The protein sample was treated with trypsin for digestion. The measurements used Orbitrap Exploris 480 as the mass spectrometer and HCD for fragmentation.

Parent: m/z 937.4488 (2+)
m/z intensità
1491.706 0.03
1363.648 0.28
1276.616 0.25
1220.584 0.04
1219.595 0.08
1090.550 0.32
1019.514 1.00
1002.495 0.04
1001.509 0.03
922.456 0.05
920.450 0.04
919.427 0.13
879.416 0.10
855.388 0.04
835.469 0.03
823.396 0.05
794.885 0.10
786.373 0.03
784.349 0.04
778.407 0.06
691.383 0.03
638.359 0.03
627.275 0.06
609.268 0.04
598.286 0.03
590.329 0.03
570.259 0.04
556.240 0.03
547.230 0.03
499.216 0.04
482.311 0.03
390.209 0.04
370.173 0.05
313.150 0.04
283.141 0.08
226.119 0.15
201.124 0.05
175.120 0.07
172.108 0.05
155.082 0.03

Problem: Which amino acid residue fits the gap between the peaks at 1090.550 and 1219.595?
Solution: Delta = 129.045; match: glutamate (E) (residue mass 129.043).

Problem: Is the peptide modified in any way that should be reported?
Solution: No modification to report.

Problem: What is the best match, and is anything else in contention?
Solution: DIGPQSGEAPGSSTSLNTR
Posterior probability: 99%
Competing matches: none in contention

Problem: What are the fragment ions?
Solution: y1 = 175.120, y3 = 390.209, y5 = 590.329, y7 = 778.407, y9 = 922.456, y10 = 1019.514, y11 = 1090.550, y12 = 1219.595, y13 = 1276.616, y14 = 1363.648, y15 = 1491.706, y16^2+ = 794.885, y17^2+ = 823.396, b6 = 598.286, b8 = 784.349, b9 = 855.388, y10-H2O = 1001.509, y10-NH3 = 1002.495, y16-NH3^2+ = 786.373, a2 = 201.124, internal GP = 155.082, internal PQ = 226.119, internal GPQ = 283.141, internal PQS = 313.150, internal GPQS = 370.173, internal PQSGE = 499.216

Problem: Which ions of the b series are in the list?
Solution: b6, b8 and b9.